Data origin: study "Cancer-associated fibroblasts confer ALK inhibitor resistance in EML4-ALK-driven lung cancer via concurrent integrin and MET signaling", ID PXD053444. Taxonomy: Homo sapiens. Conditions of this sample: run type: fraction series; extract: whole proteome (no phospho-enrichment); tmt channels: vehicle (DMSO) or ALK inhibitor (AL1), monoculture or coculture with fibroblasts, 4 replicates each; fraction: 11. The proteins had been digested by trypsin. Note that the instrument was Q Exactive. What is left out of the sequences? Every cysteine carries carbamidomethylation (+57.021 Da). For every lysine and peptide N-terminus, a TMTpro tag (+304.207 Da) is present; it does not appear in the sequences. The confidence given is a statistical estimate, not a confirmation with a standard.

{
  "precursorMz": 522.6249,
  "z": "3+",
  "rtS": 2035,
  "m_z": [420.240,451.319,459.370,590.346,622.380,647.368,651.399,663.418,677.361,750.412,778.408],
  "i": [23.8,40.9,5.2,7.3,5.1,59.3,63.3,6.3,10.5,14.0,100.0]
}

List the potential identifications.
DVAGMHEAK
ID confidence: 0.99

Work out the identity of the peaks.
b1 at 420.240; y1 at 451.319; b3 at 590.346; b4 at 647.368; y3 at 651.399; a5 at 750.412; b5 at 778.408

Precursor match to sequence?
The error is 0.0 ppm, given a calculated m/z of 522.6249.

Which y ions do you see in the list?
y1 and y3.

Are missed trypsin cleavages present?
Count: 0.